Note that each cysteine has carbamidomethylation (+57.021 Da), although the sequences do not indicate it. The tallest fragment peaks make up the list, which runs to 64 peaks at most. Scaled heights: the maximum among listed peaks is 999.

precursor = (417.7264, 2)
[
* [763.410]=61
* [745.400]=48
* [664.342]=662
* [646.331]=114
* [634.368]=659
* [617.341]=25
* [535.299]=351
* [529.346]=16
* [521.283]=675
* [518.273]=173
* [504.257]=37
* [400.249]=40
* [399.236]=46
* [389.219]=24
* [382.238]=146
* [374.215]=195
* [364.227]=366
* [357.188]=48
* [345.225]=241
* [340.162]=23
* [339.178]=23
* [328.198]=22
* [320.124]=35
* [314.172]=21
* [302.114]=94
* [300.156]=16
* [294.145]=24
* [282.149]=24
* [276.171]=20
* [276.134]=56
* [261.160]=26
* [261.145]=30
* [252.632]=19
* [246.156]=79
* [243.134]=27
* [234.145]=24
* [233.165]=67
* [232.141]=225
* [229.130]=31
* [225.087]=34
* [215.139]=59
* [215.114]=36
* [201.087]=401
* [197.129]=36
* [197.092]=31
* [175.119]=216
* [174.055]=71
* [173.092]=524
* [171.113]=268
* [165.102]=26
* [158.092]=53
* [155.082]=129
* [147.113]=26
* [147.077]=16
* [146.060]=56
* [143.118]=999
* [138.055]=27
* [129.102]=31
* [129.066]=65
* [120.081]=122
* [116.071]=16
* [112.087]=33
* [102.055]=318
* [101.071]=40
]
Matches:
#1 AEIFQAR | very high, 99%
Modifications: none
Monoisotopic mass: 833.4396 Da
Error: -1.6 ppm
Backbone bonds with an ion: 6 of 6
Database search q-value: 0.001
Organism: Mus musculus
Neutral mass: 833.438 Da
Order not fixed by the main ion series: none
Interpreted peaks:
[
* [763.410]=61 y6
* [745.400]=48 y6-H2O
* [664.342]=662 ?
* [646.331]=114 ?
* [634.368]=659 y5
* [617.341]=25 y5-NH3
* [535.299]=351 ?
* [529.346]=16 ?
* [521.283]=675 y4
* [518.273]=173 ?
* [504.257]=37 y4-NH3
* [400.249]=40 ?
* [399.236]=46 ?
* [389.219]=24 int. IFQ
* [382.238]=146 ?
* [374.215]=195 y3
* [364.227]=366 ?
* [357.188]=48 y3-NH3
* [345.225]=241 ?
* [340.162]=23 ?
* [339.178]=23 ?
* [328.198]=22 ?
* [320.124]=35 ?
* [314.172]=21 b3
* [302.114]=94 ?
* [300.156]=16 ?
* [294.145]=24 ?
* [282.149]=24 ?
* [276.171]=20 ?
* [276.134]=56 ?
* [261.160]=26 ?
* [261.145]=30 y4(2+)
* [252.632]=19 y4-NH3(2+)
* [246.156]=79 y2
* [243.134]=27 ?
* [234.145]=24 ?
* [233.165]=67 ?
* [232.141]=225 ?
* [229.130]=31 y2-NH3
* [225.087]=34 ?
* [215.139]=59 ?
* [215.114]=36 ?
* [201.087]=401 b2
* [197.129]=36 ?
* [197.092]=31 ?
* [175.119]=216 y1
* [174.055]=71 ?
* [173.092]=524 a2
* [171.113]=268 ?
* [165.102]=26 ?
* [158.092]=53 y1-NH3
* [155.082]=129 ?
* [147.113]=26 ?
* [147.077]=16 ?
* [146.060]=56 ?
* [143.118]=999 ?
* [138.055]=27 ?
* [129.102]=31 ?
* [129.066]=65 ?
* [120.081]=122 imm. F
* [116.071]=16 ?
* [112.087]=33 imm. R-NH3
* [102.055]=318 imm. E
* [101.071]=40 imm. Q
]

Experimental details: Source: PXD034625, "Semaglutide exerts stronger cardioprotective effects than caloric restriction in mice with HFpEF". The material is from Mus musculus. The sample: material: blood plasma. Digest: trypsin. Fragmentation type: HCD.